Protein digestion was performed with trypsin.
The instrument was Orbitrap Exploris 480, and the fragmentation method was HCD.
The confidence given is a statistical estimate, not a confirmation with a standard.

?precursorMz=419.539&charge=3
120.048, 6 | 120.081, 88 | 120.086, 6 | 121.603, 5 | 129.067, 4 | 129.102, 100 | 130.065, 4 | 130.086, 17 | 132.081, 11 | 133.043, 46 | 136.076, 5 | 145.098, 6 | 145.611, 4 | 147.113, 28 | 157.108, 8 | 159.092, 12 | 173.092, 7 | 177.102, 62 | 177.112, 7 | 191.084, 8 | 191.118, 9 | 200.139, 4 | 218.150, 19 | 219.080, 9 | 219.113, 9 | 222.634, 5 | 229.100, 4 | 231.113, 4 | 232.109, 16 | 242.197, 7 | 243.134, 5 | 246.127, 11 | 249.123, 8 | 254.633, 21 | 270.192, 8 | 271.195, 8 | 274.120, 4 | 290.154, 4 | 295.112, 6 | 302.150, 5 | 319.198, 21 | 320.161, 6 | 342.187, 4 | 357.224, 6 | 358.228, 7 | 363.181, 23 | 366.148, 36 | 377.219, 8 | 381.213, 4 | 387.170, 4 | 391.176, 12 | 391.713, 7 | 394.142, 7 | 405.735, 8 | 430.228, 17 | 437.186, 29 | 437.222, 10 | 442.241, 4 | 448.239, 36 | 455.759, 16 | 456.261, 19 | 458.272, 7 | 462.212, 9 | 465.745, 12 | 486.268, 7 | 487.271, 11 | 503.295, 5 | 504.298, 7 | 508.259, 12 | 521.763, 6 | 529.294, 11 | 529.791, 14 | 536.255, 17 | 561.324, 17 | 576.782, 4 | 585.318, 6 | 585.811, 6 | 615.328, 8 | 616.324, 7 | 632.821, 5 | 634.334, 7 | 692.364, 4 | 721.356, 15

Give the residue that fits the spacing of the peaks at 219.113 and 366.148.
The two peaks differ by 147.035; this matches methionine (M) with oxidation, residue mass 147.035.

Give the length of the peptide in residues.
Its length is 11 residues.

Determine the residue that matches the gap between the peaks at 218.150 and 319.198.
Gap of 101.048 observed, consistent with residue mass 101.048 for threonine (T).

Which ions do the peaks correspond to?
129.10 y1-H2O, 120.08 imm(F), 133.04 imm(C(cam)), 366.15 b3, 448.24 y4, 437.19 b4, 147.11 y1, 319.20 y3, 218.15 y2, 130.09 y1-NH3, 561.32 y5, 430.23 y4-H2O, 536.26 b5, 721.36 y6, 508.26 a5, 191.12 a2, 219.11 b2, 302.15 b3-CH4SO, 200.14 y2-H2O

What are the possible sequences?
AFM(ox)AVC(cam)IETAK - firm, 99%

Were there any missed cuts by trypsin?
No missed sites.

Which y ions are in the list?
y1, y2, y3, y4, y5 and y6.

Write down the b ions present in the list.
b2, b3, b4 and b5.

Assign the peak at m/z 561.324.
That peak, m/z 561.324, is y5: the last 5 residues (IETAK), charge 1+.